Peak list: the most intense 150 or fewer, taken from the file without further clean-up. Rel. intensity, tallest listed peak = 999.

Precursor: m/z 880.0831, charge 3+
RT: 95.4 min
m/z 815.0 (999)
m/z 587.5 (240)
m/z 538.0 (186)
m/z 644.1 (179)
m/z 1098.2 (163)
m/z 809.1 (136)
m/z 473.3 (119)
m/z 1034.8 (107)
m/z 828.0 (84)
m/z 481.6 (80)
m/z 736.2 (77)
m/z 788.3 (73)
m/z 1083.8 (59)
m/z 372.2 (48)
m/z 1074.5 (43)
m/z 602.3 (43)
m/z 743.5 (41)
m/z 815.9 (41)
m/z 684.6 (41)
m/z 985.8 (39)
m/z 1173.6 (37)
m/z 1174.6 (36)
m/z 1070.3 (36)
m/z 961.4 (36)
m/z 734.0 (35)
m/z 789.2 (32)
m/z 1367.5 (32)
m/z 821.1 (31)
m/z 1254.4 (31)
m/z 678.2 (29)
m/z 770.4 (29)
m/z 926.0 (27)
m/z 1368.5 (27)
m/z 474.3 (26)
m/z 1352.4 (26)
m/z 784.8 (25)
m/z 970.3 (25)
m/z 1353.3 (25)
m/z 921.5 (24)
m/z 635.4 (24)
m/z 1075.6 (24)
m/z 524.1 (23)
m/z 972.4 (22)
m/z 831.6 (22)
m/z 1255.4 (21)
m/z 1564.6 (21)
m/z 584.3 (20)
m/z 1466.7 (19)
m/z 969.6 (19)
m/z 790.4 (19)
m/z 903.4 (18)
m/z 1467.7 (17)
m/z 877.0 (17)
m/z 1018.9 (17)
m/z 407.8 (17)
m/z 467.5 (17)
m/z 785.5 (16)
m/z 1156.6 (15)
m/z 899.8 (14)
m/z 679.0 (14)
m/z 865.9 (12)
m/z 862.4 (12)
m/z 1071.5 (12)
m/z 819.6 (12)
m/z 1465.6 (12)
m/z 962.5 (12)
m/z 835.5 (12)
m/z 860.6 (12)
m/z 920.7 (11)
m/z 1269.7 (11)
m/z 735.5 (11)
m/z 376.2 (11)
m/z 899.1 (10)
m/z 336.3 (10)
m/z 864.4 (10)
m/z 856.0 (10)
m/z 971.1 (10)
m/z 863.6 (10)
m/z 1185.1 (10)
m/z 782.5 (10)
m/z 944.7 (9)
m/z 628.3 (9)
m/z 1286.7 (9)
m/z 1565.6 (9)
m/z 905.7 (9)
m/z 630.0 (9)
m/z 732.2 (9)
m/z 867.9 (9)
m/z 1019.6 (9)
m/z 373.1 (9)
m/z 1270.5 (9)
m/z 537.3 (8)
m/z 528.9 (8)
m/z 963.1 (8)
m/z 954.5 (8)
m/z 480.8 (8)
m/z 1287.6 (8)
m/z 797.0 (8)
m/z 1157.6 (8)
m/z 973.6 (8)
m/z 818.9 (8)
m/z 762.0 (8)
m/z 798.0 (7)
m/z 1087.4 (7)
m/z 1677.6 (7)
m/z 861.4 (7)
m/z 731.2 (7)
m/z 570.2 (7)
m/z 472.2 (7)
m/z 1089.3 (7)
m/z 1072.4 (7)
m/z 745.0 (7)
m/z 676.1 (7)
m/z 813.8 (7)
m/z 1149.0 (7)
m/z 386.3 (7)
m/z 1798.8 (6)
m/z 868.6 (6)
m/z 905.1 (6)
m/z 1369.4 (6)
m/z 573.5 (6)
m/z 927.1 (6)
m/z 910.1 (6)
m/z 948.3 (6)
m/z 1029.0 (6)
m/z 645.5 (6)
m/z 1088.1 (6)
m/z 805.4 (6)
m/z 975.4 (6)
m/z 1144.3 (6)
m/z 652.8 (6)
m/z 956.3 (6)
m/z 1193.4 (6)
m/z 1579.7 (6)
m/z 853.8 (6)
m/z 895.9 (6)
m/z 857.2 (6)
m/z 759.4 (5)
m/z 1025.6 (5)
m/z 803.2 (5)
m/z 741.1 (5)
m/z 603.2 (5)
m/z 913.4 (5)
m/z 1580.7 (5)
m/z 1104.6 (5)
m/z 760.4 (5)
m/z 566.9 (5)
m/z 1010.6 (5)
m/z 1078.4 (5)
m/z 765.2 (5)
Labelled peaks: 473.3 (y2) | 602.3 (y3) | 788.3 (y5) | 1352.4 (y9) | 1564.6 (y11) | 743.5 (b4) | 372.2 (b4^2+) | 961.4 (b6) | 1074.5 (b7) | 538.0 (b7^2+) | 1173.6 (b8) | 587.5 (b8^2+) | 644.1 (b9^2+) | 784.8 (b11^2+) | 926.0 (b13^2+) | 770.4 (y5-H2O) | 972.4 (y7-H3PO4) | 1254.4 (y9-H3PO4) | 1367.5 (y10-H3PO4) | 684.6 (y10-H3PO4^2+) | 734.0 (y11-H3PO4^2+) | 678.2 (b10-H3PO4^2+) | 736.2 (b11-H3PO4^2+) | 970.3 (b15-H3PO4^2+) | 1034.8 (b16-H3PO4^2+) | 474.3 (y2 M+1) | 603.2 (y3 M+1) | 789.2 (y5 M+1) | 962.5 (b6 M+1) | 973.6 (y7-H3PO4 M+1) | 1075.6 (b7 M+1) | 1255.4 (y9-H3PO4 M+1) | 1353.3 (y9 M+1) | 1368.5 (y10-H3PO4 M+1) | 1565.6 (y11 M+1)
Matches:
1. (tmt)-RLEDAFIVIS(ph)DS(ph)DGEEPK(tmt) (high, 99%)
PTMs: a TMT 6/10/11-plex tag on the N-terminus, phosphorylation on S10, phosphorylation on S12 and a TMT 6/10/11-plex tag on K18 | Elemental formula: C103[13C]8H180N24[15N]2O43P2 | Calculated mass: 2637.2382 Da | Mass error: -4.1 ppm | Cleavages seen: 9 of 17 | Protein: BRCA1-A complex subunit RAP80 (UIMC1, Q96RL1) | Protein positions: 35-52 | Stretches of unproven order: R1-D4, A5-F6, S10-D11, S12-D13, G14-E15, P17-K18

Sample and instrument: The biological source of the sample is Homo sapiens. Conditions of this sample: strain: HEK293T; material: cells; extract: phosphopeptide enrichment (Fe-NTA); fraction: 4. Digestion protease: trypsin. The fragmentation method was CID, and the measurements were made on Orbitrap Fusion Lumos. Fragments were measured at unit resolution, so match them within 0.5 m/z.